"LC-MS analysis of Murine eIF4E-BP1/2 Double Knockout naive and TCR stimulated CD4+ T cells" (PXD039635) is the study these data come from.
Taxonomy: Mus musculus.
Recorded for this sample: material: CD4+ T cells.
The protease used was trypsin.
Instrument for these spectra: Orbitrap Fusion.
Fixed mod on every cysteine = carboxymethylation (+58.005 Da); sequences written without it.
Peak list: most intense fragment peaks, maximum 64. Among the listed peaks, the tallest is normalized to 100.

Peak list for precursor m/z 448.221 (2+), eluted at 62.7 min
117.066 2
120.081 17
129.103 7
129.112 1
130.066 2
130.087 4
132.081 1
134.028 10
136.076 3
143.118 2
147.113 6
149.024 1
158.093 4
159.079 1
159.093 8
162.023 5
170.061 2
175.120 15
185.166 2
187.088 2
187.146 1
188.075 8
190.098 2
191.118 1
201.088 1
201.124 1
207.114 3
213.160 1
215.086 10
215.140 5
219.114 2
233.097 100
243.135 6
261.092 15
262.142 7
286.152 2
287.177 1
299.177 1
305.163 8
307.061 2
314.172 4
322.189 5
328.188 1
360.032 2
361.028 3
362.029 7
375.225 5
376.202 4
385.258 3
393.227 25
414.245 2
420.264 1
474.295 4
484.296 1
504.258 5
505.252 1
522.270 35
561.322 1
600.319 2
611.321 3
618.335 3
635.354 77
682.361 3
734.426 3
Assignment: CVLEAFR
Conf.: high
Mods: only the fixed ones
Share of listed intensity explained: 73%
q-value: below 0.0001
Measured neutral mass: 894.427 Da
Order taken from the database: none
Peak annotations: F immonium at 120.081, a1 at 134.028, y1-NH3 at 158.093, y1 at 175.120, VL-CO internal at 185.166, AF-CO internal at 191.118, EA internal at 201.088, VL internal at 213.160, LE-CO internal at 215.140, AF internal at 219.114, a2 at 233.097, LE internal at 243.135, b2 at 261.092, y2-NH3 at 305.163, LEA internal at 314.172, y2 at 322.189, y3-NH3 at 376.202, y3 at 393.227, y4-H2O at 504.258, y4 at 522.270, y5 at 635.354, y6 at 734.426